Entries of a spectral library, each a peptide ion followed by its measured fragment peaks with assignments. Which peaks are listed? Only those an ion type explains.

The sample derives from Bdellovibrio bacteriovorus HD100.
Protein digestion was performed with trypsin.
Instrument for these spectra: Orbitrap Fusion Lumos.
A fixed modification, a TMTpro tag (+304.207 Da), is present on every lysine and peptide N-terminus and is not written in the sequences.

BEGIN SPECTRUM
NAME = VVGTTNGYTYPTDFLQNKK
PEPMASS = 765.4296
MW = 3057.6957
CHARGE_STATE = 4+
picco 136.075: 52.1 "imm Y"
picco 305.214: 9.2 "tag ion"
picco 314.134: 13.2 "PTD internal"
picco 404.282: 43.6 "b1"
picco 442.313: 8.4 "y2^2+"
picco 451.319: 34.5 "y1"
picco 499.335: 25.9 "y3^2+"
picco 503.350: 31.5 "b2"
picco 560.371: 20.3 "b3"
picco 563.363: 21.2 "y4^2+"
picco 567.005: 14.3 "y9^3+"
picco 619.905: 21.2 "y5^2+"
picco 643.409: 10.3 "b4-18"
picco 661.418: 35.6 "b4"
picco 693.439: 27.1 "y6^2+"
picco 744.455: 10.0 "b5-18"
picco 750.955: 10.8 "y7^2+"
picco 751.455: 14.1 "y7^2+ 13C"
picco 762.467: 26.2 "b5"
picco 801.480: 19.9 "y8^2+"
picco 841.493: 12.8 "y9-17^2+"
picco 850.004: 100.0 "y9^2+"
picco 916.502: 10.0 "b7-17"
picco 931.534: 17.1 "y10^2+"
picco 982.062: 9.7 "y11^2+"
picco 1180.617: 22.4 "b9-17"
END SPECTRUM
Conf.: confident, 99%

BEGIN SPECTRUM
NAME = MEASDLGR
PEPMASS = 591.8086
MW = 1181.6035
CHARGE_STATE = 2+
picco 215.114: 7.9 "y2-17"
picco 232.140: 4.6 "y2"
picco 305.214: 10.1 "tag ion"
picco 328.198: 5.2 "y3-17"
picco 345.224: 100.0 "y3"
picco 408.260: 4.9 "a1"
picco 436.254: 11.1 "b1"
picco 565.297: 13.4 "b2"
picco 582.803: 6.5 "p-18^2+"
picco 618.320: 20.2 "y6"
picco 636.334: 8.1 "b3"
picco 723.368: 4.3 "b4"
picco 747.358: 8.2 "y7"
picco 838.392: 56.6 "b5"
picco 951.475: 7.2 "b6"
END SPECTRUM
Conf.: confident, 99%

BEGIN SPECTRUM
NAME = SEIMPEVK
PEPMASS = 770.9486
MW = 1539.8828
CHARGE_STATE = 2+
picco 305.214: 22.9 "tag ion"
picco 326.171: 11.0 "PEV internal"
picco 392.246: 18.2 "b1"
picco 451.319: 55.4 "y1"
picco 493.295: 10.3 "a2"
picco 521.288: 58.7 "b2"
picco 550.387: 27.8 "y2"
picco 606.379: 10.5 "a3"
picco 634.372: 72.4 "b3"
picco 737.420: 6.6 "a4"
picco 765.413: 71.9 "b4"
picco 776.482: 100.0 "y4"
picco 907.524: 21.3 "y5"
picco 991.503: 16.1 "b6"
END SPECTRUM
Conf.: confident, 99%